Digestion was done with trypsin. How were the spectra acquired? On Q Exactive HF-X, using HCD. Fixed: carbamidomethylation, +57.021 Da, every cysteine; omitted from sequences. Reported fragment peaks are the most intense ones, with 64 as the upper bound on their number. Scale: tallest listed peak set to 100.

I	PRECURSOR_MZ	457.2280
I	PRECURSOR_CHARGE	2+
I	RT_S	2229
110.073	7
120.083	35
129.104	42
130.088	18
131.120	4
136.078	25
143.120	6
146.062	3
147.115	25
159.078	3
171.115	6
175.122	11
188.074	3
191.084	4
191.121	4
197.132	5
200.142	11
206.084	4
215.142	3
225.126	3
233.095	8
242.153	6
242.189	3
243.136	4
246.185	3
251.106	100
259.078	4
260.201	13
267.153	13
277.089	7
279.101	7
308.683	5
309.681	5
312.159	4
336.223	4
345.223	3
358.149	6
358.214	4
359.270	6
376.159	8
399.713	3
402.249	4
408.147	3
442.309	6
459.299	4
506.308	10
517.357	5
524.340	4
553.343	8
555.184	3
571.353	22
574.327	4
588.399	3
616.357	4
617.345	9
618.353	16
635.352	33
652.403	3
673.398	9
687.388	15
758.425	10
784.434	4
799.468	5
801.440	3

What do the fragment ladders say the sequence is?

The precursor appears at m/z 457.2280 with charge 2+; its neutral mass is 912.441 Da.

From the C-terminus, the y series, with water plus one proton (19.018) as its origin:
y1 147.115: +128.097 = K
y2 260.201: +113.086 = L/I
y3 359.270: +99.069 = V
y4 506.308: +147.038 = M(+15.99)
y5 635.352: +129.044 = E
MH+ - last y ion: 278.10 = a gap consistent with D + Y, or F + M

Reading the b ions from the N-terminus, with a proton (1.007) as the start:
b2 279.101: +278.094 = a gap consistent with D + Y, or F + M, or M + M(+15.99)
b3 408.147: +129.046 = E
b4 555.184: +147.037 = M(+15.99)
Between the last b ion and the whole peptide (MH+ - H2O): 340.25 = residues not identified by this step

Together the steps give <gap 278.094>EM[Oxidation]VLK, with each open stretch written as its mass. Mass does not tell L from I, so L stands for either.

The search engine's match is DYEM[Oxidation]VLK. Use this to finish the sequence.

278.094 Da is DY, whose residues add up to 278.090.
Calculated mass 912.426 Da; observed 912.441 Da.

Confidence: confident
Matched peaks: y1 +K (147.115) | y2 +L (260.201) | y3 +V (359.270) | y4 +M[Oxidation] (506.308) | y5 +E (635.352) | y6++ +Y (399.713) | b2 +DY (279.101) | b3 +E (408.147) | b4 +M[Oxidation] (555.184) | y1-H2O (129.104) | y1-NH3 (130.088) | y2-H2O (242.189) | y4-CH4SO (442.309) | y5-CH4SO (571.353) | y5-H2O (617.345) | a2 (251.106) | internal-EM[Oxidation]V-H2O (358.149) | internal-EM[Oxidation]V (376.159) | immonium Y (136.078)
Further peaks fit a co-eluting peptide: VAADSQFQHIVR/3 at m/z 457.58, with b2 (171.115) | y1 (175.122) | b3 (242.153) | y4 (524.340) | y5 (652.403) | y6 (799.468)